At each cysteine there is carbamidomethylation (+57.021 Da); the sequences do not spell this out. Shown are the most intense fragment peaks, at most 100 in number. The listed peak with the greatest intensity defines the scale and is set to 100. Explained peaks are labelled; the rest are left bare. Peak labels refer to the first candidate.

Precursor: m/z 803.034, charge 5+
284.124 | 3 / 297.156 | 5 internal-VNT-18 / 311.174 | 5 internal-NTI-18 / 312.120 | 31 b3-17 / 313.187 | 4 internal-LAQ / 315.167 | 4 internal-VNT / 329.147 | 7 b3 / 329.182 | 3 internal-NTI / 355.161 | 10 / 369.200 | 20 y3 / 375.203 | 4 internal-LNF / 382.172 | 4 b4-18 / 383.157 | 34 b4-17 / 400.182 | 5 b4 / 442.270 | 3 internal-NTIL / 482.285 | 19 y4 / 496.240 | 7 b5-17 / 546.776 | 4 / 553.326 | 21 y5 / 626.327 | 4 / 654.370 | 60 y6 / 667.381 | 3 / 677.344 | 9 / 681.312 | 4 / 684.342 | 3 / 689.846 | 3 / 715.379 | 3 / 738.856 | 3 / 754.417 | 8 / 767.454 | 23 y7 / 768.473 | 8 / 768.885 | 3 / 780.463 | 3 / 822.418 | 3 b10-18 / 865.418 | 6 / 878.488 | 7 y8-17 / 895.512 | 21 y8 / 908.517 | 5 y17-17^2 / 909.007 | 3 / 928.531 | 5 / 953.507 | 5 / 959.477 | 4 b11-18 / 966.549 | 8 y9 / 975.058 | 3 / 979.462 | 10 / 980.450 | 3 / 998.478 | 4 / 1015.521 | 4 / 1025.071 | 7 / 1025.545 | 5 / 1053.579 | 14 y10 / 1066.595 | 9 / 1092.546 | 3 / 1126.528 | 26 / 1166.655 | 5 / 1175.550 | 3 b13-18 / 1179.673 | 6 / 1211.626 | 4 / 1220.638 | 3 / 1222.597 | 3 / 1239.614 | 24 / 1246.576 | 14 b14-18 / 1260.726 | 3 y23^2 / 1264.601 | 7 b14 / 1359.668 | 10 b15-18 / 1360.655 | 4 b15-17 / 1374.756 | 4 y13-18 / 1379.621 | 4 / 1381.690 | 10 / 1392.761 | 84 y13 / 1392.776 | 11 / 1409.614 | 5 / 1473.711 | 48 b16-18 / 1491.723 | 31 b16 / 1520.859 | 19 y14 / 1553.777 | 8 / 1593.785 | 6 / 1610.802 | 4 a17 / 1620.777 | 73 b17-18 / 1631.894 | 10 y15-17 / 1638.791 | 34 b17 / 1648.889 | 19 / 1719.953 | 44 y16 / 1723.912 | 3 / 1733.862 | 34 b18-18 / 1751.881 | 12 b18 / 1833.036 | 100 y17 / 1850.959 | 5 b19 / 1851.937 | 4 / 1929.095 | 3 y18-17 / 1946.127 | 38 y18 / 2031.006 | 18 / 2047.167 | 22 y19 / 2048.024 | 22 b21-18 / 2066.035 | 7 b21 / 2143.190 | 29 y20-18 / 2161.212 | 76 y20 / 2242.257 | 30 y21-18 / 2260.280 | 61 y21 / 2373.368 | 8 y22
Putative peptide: QEAALGAGAAHSEALNFIVNTILAQKPELSAQLTAIGHR (confidence 99%)
PTMs: none
Chemical formula: C176H288N52O55
Calculated monoisotopic mass: 4010.1338 Da
Explained intensity: 79%
Bond coverage: 21 of 38
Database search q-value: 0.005
Species: Enterobacter cloacae
Neutral mass: 4010.134 Da

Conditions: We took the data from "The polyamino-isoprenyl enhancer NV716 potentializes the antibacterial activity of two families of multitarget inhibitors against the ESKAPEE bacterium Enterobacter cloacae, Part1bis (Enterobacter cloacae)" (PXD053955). Biological source: Enterobacter cloacae. The sample: strain: ATCC 23355; material: cell lysate; extract: streptavidin enrichment of click-labelled proteins. Proteolysis was carried out with trypsin. Instrument of acquisition: Q Exactive Plus. Peaks come from MaxQuant's processed lists, in which most multiply charged fragments are given as 1+.